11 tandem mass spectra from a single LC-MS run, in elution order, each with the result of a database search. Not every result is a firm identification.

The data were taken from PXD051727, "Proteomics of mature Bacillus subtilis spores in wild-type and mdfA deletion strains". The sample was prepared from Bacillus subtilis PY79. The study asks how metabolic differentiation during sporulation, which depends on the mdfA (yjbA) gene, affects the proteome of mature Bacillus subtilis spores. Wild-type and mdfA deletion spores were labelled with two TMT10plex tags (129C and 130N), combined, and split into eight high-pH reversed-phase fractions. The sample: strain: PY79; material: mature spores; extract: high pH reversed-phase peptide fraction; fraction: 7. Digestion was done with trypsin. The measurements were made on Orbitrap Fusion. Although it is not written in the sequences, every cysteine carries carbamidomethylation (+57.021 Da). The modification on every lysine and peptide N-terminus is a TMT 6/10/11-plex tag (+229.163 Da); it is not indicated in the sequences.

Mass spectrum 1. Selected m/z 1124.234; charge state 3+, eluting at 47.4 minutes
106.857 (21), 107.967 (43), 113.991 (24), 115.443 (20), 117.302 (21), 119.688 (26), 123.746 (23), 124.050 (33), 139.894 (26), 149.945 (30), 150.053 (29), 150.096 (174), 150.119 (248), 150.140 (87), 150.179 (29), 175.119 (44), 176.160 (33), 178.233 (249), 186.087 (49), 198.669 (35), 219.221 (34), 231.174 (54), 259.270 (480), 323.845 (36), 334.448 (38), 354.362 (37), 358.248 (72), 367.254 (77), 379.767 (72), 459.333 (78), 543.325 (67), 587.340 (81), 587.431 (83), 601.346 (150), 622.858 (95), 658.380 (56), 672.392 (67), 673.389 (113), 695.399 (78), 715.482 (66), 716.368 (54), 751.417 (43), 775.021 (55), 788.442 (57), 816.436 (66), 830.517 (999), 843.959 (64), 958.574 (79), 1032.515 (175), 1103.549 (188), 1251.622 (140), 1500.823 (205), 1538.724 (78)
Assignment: KQN[Deamidated]QQSAAGQGQFGTEFASETDAQQVR
Certainty: fairly confident, 90%
Modifications: deamidation on N3; Order not shown by the fragments: Q5-S6, G9-Q10, G11-F13, G14-T21, A23-V26
Explained peaks:
y1+	175.119
b2++	358.248
b6++	587.340
b1+	587.431
y5+	601.346
b7++	622.858
b8++	658.380
b2+	715.482
y6+	716.368
b3+	830.517
b4+	958.574
b10+	1500.823
y14+	1538.724

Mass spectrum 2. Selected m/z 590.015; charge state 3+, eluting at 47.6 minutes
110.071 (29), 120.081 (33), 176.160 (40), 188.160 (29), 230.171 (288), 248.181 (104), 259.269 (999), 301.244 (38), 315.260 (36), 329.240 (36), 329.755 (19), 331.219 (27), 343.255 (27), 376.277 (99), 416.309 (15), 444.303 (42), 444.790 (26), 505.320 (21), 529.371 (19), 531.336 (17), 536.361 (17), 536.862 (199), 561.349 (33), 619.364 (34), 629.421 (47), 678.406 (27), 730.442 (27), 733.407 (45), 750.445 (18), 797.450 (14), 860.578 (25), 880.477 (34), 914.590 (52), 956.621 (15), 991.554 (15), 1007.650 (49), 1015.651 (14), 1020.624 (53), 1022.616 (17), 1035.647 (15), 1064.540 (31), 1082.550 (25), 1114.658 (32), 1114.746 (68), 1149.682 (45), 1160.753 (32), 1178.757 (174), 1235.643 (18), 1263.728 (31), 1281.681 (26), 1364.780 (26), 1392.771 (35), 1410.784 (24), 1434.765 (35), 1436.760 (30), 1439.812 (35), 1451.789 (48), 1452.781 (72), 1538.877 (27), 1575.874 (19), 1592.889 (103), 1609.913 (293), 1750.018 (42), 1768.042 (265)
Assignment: VKW[Oxidation]FNNEK
Certainty: tentative, 40%
Other possibilities: something unlisted (tentative, 60%)
Explained peaks:
immonium F	120.081
cleaved tag	230.171
a1+	301.244
b1+	329.240
y1+	376.277
b3++	444.790
y2+	505.320
y3+	619.364
y4+	733.407
a3+	860.578
y5+	880.477
a4+	1007.650
b4+	1035.647
y6-H2O+	1064.540
y6+	1082.550
b5+	1149.682
b6+	1263.728
a7+	1364.780
b7+	1392.771
y7+	1439.812
prec+	1768.042

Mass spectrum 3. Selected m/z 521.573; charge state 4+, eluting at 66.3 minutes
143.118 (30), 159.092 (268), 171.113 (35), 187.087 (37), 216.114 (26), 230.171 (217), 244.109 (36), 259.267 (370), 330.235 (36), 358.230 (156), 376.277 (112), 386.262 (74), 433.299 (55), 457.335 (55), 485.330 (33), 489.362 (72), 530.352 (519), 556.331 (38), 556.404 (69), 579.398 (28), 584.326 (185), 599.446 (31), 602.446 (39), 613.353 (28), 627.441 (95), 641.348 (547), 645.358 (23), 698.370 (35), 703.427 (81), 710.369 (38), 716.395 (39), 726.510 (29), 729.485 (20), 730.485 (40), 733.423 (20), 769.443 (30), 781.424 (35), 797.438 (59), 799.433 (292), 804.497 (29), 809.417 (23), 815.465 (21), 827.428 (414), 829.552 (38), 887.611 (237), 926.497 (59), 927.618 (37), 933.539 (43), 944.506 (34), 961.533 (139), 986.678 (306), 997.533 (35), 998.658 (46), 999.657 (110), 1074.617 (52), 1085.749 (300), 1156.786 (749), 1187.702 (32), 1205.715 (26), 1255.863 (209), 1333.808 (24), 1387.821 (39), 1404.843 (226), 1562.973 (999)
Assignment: GAPEGWVAVVKPGK selected as M+1
Certainty: confident, 99%
Modifications: only the fixed ones; Order not shown by the fragments: G1-A2, P3-E4
Explained peaks:
internal VA-CO	143.118
immonium W	159.092
internal VA	171.113
internal GW-CO	216.114
cleaved tag	230.171
internal GW	244.109
a2+	330.235
b2+	358.230
y1+	376.277
y2+	433.299
internal VK	457.335
y5-NH3++	485.330
y3+	530.352
a4+	556.331
internal VVK	556.404
b4+	584.326
a5+	613.353
internal AVVK	627.441
b5+	641.348
a6+	799.433
b6-H2O+	809.417
b6+	827.428
y4+	887.611
b7+	926.497
y5+	986.678
b8+	997.533
y6+	1085.749
y7+	1156.786
y8+	1255.863

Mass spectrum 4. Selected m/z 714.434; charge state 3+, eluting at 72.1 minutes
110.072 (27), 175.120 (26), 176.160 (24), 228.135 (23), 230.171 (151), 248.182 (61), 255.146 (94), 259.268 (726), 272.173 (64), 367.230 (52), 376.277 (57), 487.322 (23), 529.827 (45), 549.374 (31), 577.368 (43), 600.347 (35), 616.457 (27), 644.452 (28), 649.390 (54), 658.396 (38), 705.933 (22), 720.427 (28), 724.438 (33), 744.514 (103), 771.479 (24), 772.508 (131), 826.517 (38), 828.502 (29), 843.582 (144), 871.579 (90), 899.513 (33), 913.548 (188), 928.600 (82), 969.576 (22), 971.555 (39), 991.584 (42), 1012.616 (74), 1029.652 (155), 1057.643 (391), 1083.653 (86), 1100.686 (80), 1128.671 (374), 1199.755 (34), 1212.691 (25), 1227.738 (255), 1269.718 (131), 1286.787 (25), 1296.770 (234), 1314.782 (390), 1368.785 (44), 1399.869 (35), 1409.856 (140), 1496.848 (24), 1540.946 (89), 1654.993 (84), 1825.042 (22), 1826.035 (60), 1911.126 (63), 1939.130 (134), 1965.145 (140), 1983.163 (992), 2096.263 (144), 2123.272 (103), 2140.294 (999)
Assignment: GKQVGEAVSILNLTPR selected as M+1
Certainty: confident, 99%
Modifications: only the fixed ones; Order not shown by the fragments: G1-K2, L13-T14
Explained peaks:
y1+	175.120
internal QV	228.135
cleaved tag	230.171
y2-NH3+	255.146
y2+	272.173
y5+	600.347
a2+	616.457
b2+	644.452
a3+	744.514
b3+	772.508
y7+	826.517
a4+	843.582
b4+	871.579
y8+	913.548
b5+	928.600
y9+	1012.616
a6+	1029.652
b6+	1057.643
y10+	1083.653
a7+	1100.686
b7+	1128.671
a8+	1199.755
y11+	1212.691
b8+	1227.738
y12+	1269.718
a9+	1286.787
b9-H2O+	1296.770
b9+	1314.782
y13+	1368.785
b10-H2O+	1409.856
y14+	1496.848
b11+	1540.946
b12+	1654.993
prec+	2140.294

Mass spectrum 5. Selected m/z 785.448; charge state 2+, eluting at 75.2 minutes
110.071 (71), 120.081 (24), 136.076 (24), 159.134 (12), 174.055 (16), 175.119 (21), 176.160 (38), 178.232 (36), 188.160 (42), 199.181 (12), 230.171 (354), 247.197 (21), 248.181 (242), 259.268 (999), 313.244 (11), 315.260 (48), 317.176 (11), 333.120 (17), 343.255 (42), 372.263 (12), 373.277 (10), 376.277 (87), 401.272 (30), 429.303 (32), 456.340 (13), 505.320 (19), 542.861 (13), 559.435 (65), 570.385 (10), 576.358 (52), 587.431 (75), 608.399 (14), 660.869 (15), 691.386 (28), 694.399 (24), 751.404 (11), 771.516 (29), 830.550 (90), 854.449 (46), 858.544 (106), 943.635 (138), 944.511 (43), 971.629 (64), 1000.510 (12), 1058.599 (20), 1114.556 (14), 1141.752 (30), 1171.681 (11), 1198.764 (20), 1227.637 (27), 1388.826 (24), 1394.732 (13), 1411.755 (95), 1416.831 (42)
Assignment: LLNMENILHSR selected as M+1
Certainty: doubtful, 35%
Other possibilities: something unlisted (leaning, 65%)
Explained peaks:
immonium H	110.071
y1+	175.119
cleaved tag	230.171
a1+	315.260
b1+	343.255
b2+	456.340
b3+	570.385
b6+	944.511

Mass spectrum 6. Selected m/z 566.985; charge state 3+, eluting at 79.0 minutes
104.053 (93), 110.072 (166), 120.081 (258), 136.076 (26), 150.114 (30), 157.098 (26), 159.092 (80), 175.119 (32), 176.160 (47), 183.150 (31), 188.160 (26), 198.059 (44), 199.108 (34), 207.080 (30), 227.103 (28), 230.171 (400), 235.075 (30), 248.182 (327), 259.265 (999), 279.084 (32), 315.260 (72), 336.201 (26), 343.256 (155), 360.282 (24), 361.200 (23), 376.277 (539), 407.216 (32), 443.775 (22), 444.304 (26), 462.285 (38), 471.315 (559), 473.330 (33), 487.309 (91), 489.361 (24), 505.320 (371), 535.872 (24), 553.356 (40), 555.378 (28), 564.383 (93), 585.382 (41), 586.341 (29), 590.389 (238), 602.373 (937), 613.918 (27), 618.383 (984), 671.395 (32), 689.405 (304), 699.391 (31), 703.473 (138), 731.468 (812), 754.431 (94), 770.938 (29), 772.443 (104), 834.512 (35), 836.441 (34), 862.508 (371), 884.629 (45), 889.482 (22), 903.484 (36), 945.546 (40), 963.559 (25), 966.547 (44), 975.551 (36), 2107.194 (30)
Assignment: LQFLMM[Oxidation]SPEK selected as M+1
Certainty: confident, 99%
Modifications: oxidation on M6; Order not shown by the fragments: none
Explained peaks:
immonium M	104.053
immonium F	120.081
internal PE-CO	199.108
internal M[Oxidation]S-CO	207.080
internal PE	227.103
cleaved tag	230.171
internal M[Oxidation]S	235.075
internal MM[Oxidation]	279.084
a1+	315.260
y4-H2O++	336.201
b1+	343.256
y1+	376.277
b2+	471.315
y2-H2O+	487.309
y2+	505.320
a3+	590.389
y3+	602.373
b3+	618.383
y4-H2O+	671.395
y4+	689.405
a4+	703.473
b4+	731.468
y5-CH4SO+	772.443
a5+	834.512
y5+	836.441
b5+	862.508
y6-CH4SO+	903.484
b6-CH4SO+	945.546

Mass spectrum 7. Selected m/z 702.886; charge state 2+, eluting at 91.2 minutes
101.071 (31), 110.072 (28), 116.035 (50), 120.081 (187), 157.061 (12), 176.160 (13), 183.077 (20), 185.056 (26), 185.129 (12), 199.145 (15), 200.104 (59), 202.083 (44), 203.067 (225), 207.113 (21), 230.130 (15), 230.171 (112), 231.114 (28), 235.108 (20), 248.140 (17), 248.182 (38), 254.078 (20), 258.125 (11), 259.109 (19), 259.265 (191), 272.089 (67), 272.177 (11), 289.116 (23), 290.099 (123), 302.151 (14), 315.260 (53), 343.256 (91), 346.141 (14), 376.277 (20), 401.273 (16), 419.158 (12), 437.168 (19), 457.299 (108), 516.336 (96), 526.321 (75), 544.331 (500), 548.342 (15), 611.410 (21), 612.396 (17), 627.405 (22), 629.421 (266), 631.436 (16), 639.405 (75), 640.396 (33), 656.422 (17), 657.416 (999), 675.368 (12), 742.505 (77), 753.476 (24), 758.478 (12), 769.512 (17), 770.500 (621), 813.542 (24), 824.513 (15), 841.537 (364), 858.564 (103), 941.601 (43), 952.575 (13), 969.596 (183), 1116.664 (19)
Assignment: INSLIAQFSNS[Dehydrated]
Certainty: tentative, 45%
Other possibilities: INSLIAQFS[Dehydrated]NS (tentative, 45%)
Too few site-determining ions to place the modification firmly.
Explained peaks (best match):
immonium Q	101.071
immonium F	120.081
y2-NH3+	185.056
internal IA	185.129
internal AQ	200.104
y2+	202.083
internal FS-CO	207.113
cleaved tag	230.171
internal FS	235.108
y3-NH3+	272.089
y3+	289.116
a1+	315.260
b1+	343.256
y4-NH3+	419.158
b2+	457.299
a3+	516.336
b3-H2O+	526.321
b3+	544.331
a4+	629.421
b4-H2O+	639.405
b4+	657.416
a5+	742.505
b5-NH3+	753.476
b5+	770.500
a6+	813.542
b6-NH3+	824.513
b6+	841.537
a7+	941.601
b7-NH3+	952.575
b7+	969.596
b8+	1116.664

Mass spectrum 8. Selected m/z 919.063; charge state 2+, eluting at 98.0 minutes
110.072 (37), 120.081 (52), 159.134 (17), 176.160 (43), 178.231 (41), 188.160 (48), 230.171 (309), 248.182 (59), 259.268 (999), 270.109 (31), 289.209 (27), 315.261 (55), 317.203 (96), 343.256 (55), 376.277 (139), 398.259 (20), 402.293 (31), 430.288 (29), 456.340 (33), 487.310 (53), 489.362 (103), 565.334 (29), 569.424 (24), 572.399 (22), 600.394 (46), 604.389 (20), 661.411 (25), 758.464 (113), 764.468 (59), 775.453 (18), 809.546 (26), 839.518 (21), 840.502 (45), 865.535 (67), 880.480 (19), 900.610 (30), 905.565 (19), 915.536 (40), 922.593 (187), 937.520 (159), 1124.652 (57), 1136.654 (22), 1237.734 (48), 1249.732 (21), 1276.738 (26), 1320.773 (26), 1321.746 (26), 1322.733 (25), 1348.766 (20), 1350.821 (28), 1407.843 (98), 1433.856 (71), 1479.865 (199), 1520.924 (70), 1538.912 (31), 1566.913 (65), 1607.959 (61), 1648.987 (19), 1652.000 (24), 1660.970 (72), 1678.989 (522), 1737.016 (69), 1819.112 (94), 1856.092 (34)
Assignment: SIGLISDNLLALK with a sodium ion in place of a proton (+21.982 Da) (unlocalised)
Certainty: fairly confident, 90%
Explained peaks:
cleaved tag	230.171
a1+	289.209
b1+	317.203
y1+	376.277
a2+	402.293
b2+	430.288
b3+	487.310
y2+	489.362
a4+	572.399
b4+	600.394
y6+	900.610
b7+	937.520
y8+	1124.652
y9+	1237.734
a11+	1320.773
b11+	1348.766
y10+	1350.821
y11+	1407.843
y12+	1520.924

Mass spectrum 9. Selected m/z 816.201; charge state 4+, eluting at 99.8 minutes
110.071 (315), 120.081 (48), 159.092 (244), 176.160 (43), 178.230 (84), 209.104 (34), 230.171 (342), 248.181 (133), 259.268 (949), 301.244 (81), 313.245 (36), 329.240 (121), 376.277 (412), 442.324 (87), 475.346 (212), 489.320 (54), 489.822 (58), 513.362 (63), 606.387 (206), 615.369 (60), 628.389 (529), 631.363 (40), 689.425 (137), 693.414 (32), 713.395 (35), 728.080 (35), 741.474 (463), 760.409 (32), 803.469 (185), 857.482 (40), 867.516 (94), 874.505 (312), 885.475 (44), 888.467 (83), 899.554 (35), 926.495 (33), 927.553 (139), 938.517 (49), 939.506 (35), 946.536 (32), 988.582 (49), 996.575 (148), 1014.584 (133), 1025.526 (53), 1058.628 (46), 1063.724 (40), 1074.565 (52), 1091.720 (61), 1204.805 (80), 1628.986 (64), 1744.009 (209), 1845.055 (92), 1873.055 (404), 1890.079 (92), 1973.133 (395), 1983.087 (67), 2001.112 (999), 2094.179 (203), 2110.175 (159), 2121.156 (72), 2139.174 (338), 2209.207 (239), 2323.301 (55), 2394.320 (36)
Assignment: VLADLWSVASKDEQHAIANM[Oxidation]MVK selected as M+2
Certainty: fairly confident, 90%
Other possibilities: VLADLWSVASKDEQ[Deamidated]HAIANM[Oxidation]MVK selected as M+1 (doubtful, 5%)
Deamidation and a 13C precursor both add about 1 Da.
Modifications: oxidation on M20; Order not shown by the fragments: V8-K11, I17-M20
Explained peaks (best match):
immonium H	110.071
immonium W	159.092
internal HA	209.104
cleaved tag	230.171
a1+	301.244
b1+	329.240
y1+	376.277
b2+	442.324
y2+	475.346
b3+	513.362
y3+	606.387
b4+	628.389
internal ASKD	631.363
y4-CH4SO+	689.425
b15+++	713.395
b5+	741.474
y5-CH4SO+	803.469
y6-CH4SO+	874.505
b20+++	885.475
a6+	899.554
b6+	927.553
b7-H2O+	996.575
b7+	1014.584
y8-CH4SO+	1058.628
b11+	1628.986
b12+	1744.009
a13+	1845.055
b13+	1873.055
b14-H2O+	1983.087
b14+	2001.112
b15-NH3+	2121.156
b16+	2209.207

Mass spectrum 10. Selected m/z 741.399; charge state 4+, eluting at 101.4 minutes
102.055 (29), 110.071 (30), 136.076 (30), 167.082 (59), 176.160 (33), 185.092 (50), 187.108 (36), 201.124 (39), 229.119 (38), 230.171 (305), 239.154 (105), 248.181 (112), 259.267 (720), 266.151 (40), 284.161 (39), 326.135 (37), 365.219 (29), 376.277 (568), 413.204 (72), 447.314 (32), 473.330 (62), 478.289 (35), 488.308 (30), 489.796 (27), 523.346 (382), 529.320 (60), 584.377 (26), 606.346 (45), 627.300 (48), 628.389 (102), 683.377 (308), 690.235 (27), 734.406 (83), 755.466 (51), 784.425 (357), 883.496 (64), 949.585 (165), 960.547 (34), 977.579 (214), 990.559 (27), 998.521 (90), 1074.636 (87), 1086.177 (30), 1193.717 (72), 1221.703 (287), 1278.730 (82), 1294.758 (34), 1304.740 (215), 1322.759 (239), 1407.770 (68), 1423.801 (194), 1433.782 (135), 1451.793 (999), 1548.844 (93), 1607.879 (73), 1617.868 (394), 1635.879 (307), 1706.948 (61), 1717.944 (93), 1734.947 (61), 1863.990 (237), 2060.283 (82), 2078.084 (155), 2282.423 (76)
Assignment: LRPSFFPFTEPSVEVDVTCFK selected as M+2
Certainty: confident, 99%
Modifications: only the fixed ones; Order not shown by the fragments: L1-F6
Explained peaks:
immonium E	102.055
internal PS-H2O	167.082
internal PS	185.092
internal SV	187.108
internal VT	201.124
internal VE	229.119
cleaved tag	230.171
internal PSV-H2O	266.151
internal PSV	284.161
y1+	376.277
internal EPSV	413.204
y2+	523.346
internal PSVEVD	627.300
y3+	683.377
y4+	784.425
y5+	883.496
a6+	949.585
b6-NH3+	960.547
b6+	977.579
y6+	998.521
b7+	1074.636
b8+	1221.703
a9+	1294.758
b9-H2O+	1304.740
b9+	1322.759
a10+	1423.801
b10-H2O+	1433.782
b10+	1451.793
b11+	1548.844
a12+	1607.879
b12-H2O+	1617.868
b12+	1635.879
a13+	1706.948
b13+	1734.947
b14+	1863.990
b16+	2078.084

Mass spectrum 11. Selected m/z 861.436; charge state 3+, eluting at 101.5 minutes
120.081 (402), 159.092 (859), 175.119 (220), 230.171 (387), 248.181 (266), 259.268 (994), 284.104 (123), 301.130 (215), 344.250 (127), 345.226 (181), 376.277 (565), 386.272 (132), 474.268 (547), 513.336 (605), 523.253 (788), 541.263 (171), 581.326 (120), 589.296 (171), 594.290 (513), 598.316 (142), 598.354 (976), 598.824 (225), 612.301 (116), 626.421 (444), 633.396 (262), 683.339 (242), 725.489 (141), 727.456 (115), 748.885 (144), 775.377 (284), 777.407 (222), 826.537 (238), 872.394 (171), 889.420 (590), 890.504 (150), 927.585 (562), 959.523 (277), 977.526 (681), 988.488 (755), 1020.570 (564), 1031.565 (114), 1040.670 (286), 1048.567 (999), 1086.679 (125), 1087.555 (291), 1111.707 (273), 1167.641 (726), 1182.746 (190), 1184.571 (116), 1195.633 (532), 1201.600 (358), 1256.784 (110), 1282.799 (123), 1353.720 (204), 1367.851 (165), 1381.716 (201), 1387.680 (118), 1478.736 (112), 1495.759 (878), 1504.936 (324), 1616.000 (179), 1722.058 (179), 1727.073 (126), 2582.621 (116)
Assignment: no confident match